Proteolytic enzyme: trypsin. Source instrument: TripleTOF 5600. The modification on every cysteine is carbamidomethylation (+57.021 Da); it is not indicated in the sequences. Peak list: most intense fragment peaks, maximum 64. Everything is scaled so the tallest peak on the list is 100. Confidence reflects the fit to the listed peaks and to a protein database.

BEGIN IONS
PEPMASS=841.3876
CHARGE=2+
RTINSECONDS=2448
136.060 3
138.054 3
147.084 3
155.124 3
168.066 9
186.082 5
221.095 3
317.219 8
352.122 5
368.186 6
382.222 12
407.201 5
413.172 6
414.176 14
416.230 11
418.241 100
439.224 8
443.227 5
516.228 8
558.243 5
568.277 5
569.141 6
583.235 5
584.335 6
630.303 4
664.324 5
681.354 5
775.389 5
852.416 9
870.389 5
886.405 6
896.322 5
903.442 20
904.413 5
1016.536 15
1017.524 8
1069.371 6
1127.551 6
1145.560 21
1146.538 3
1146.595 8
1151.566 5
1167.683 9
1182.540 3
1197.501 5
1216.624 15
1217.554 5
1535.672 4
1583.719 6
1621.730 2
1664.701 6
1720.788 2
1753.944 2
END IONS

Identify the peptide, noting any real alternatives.
ANS[Phospho]LAEIQEEEAAVK
Confidence in the match: 0.99

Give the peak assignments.
1145.560 y10, 903.442 y8, 1016.536 y9, 1216.624 y11, 317.219 y3, 439.224 b5-H3PO4, 368.186 b4-H3PO4, 886.405 y8-NH3, 1127.551 y10-H2O, 681.354 b7-H3PO4, 568.277 b6-H3PO4, 443.227 y8-H2O^2+, 775.389 y7, 1535.672 b14

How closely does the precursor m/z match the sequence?
Theoretical m/z 841.3877; mass error -0.1 ppm.

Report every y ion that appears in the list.
y3, y7, y8, y9, y10 and y11.

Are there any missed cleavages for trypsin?
None.